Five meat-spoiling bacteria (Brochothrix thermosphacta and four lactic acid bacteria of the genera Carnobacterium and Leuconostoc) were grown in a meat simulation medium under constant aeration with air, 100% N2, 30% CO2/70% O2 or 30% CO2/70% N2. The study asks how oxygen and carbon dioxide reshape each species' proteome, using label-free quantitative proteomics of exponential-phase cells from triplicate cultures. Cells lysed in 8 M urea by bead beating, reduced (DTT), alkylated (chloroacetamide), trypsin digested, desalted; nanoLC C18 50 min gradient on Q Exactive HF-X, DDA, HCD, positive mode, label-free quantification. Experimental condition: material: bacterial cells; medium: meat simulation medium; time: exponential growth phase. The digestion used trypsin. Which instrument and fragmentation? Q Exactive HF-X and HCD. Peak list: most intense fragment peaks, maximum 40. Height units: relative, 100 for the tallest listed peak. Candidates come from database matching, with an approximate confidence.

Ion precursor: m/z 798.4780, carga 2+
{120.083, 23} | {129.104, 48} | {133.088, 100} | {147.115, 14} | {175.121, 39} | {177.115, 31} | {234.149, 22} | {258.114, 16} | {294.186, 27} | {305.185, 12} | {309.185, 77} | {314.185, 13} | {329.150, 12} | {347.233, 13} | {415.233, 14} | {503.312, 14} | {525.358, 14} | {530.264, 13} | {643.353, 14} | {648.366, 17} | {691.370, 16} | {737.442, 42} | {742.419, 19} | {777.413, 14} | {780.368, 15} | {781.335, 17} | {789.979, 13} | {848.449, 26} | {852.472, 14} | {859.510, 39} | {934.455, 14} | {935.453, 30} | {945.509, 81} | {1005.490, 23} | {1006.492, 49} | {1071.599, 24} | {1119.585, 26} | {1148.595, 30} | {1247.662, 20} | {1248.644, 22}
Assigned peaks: 175.121: y1; 525.358: b5; 737.442: b7; 859.510: y8; 1071.599: y10
Assignment: VVAVRPDGSLNISLR (confidence 0.60)